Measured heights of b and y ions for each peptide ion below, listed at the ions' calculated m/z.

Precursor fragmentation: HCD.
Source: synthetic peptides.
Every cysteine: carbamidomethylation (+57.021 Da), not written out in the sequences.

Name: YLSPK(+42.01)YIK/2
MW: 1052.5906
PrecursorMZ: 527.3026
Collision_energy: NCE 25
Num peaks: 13
147.113 3 y1
260.197 1 y2
277.155 38 b2
345.713 5 y5++
364.187 12 b3
389.229 18 y6++
423.260 2 y3
445.771 2 y7++
593.366 2 y4
631.345 3 b5
690.419 31 y5
777.451 100 y6
890.535 8 y7

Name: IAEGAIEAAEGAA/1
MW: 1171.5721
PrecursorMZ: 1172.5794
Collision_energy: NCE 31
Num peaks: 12
185.128 9 b2
218.114 3 y3
314.171 34 b3
347.156 4 y4
371.193 34 b4
442.230 100 b5
555.314 28 b6
684.356 18 b7
755.393 23 b8
826.430 17 b9
955.473 5 b10
1012.495 4 b11

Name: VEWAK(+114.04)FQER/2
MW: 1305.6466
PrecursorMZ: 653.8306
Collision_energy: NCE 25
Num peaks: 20
175.119 7 y1
229.118 24 b2
304.162 9 y2
411.217 3 y5++
415.198 13 b3
432.220 10 y3
446.735 3 y6++
486.235 8 b4
539.775 100 y7++
566.775 1 b8++
579.289 36 y4
604.296 12 y8++
728.373 8 b5
821.426 36 y5
875.441 5 b6
892.464 45 y6
1003.500 2 b7
1078.543 44 y7
1132.542 2 b8
1207.585 3 y8

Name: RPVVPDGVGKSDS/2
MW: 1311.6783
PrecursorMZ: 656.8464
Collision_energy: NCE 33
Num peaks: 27
106.050 3 y1
221.077 4 y2
254.161 6 b2
308.109 5 y3
353.230 10 b3
361.203 3 b7++
410.737 1 b8++
436.204 22 y4
439.248 2 b9++
452.298 74 b4
493.225 39 y5
503.296 8 b10++
546.812 61 b11++
549.351 2 b5
592.294 3 y6
604.325 96 b12++
649.315 25 y7
664.378 74 b6
721.399 42 b7
764.342 2 y8
820.468 100 b8
861.395 23 y9
877.489 77 b9
960.463 3 y10
1005.584 20 b10
1092.616 1 b11
1156.584 4 y12

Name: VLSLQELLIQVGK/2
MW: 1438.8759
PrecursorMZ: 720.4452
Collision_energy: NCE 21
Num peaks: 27
147.113 6 y1
204.134 69 y2
213.160 65 b2
300.192 33 b3
303.203 36 y3
413.276 14 b4
431.261 78 y4
514.311 10 y9++
541.334 28 b5
544.345 55 y5
570.853 7 y10++
614.369 35 y11++
657.429 47 y6
670.377 21 b6
670.911 16 y12++
770.513 36 y7
783.461 22 b7
896.545 35 b8
899.556 65 y8
1009.629 37 b9
1027.615 70 y9
1137.688 15 b10
1140.699 23 y10
1227.731 100 y11
1236.756 28 b11
1293.778 3 b12
1340.815 2 y12

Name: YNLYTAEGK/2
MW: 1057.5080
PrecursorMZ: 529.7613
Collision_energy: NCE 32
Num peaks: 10
147.113 6 y1
204.134 31 y2
278.114 100 b2
333.177 18 y3
391.198 14 b3
404.214 25 y4
505.262 76 y5
668.325 71 y6
781.409 68 y7
895.452 29 y8